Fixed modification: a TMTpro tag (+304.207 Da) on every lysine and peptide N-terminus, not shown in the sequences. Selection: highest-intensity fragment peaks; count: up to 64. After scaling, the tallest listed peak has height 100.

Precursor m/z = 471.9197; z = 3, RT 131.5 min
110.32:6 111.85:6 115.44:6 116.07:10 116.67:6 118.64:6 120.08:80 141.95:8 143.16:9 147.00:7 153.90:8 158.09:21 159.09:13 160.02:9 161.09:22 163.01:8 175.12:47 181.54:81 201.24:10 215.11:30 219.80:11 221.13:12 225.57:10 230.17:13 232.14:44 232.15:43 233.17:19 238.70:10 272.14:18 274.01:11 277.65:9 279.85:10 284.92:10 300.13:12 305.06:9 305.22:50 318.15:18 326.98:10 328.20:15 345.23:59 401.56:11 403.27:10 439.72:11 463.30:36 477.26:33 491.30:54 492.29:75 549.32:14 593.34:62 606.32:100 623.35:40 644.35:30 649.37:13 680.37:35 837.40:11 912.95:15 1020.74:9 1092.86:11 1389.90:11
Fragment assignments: y1 at 175.12; y2 at 232.14; y3 at 345.23; y4 at 492.29; y5 at 593.34; y6 at 680.37; b1 at 491.30; b2 at 606.32; y1-NH3 at 158.09; y2-NH3 at 215.11; y3-NH3 at 328.20; a1 at 463.30; imm F at 120.08; imm W at 159.09; cleaved tag at 305.22
Rank 1: WDQSTFLGR 65%; WDQSTFIGR 35%
The sequence fits with Ile and with Leu.
Measured neutral mass: 1412.737 Da

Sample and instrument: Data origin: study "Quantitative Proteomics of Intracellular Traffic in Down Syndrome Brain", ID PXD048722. This sample is of Mus musculus origin. Proteolysis: trypsin. The peptides were measured on Orbitrap Fusion.